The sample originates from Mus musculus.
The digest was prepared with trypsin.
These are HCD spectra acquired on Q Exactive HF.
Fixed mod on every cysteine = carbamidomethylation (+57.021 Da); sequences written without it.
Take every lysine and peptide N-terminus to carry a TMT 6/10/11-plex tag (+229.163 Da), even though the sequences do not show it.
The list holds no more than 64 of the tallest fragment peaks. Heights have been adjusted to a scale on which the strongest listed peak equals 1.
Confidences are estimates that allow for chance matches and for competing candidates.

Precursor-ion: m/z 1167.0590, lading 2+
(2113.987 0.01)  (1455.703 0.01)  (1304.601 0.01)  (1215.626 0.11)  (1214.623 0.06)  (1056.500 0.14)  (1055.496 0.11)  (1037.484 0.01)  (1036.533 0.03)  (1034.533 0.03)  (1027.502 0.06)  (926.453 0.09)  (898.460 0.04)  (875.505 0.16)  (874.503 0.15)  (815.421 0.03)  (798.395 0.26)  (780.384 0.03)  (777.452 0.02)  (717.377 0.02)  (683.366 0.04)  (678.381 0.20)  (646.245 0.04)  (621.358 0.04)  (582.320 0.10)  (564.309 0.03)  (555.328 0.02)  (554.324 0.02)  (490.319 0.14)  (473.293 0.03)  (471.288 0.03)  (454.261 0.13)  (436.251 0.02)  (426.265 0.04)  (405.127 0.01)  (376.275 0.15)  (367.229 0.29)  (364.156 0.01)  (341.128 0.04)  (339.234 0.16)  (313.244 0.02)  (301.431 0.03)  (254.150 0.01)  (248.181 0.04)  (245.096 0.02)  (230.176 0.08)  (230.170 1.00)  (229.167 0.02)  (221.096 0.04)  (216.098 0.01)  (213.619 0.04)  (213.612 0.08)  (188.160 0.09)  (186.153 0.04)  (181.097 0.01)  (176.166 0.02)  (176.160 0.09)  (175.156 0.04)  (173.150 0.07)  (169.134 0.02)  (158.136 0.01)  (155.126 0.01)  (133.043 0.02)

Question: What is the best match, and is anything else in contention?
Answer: HSQTDQEPM(ox)CPVGMNK (confidence 99%)

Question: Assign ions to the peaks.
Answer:
376.28,y1
490.32,y2
621.36,y3
678.38,y4
777.45,y5
874.50,y6
1034.53,y7
367.23,b1
454.26,b2
582.32,b3
683.37,b4
798.40,b5
926.45,b6
1055.50,b7
473.29,y2-NH3
1214.62,y9-CH4SO
436.25,b2-H2O
564.31,b3-H2O
780.38,b5-H2O
1037.48,b7-H2O
339.23,a1
426.27,a2
554.32,a3
898.46,a6
1027.50,a7
216.10,internal SQ
245.10,internal PM(ox)
254.15,internal PVG
405.13,internal PM(ox)C
133.04,immonium C(cam)
230.17,whole tag
875.51,y6 13C
1056.50,b7 13C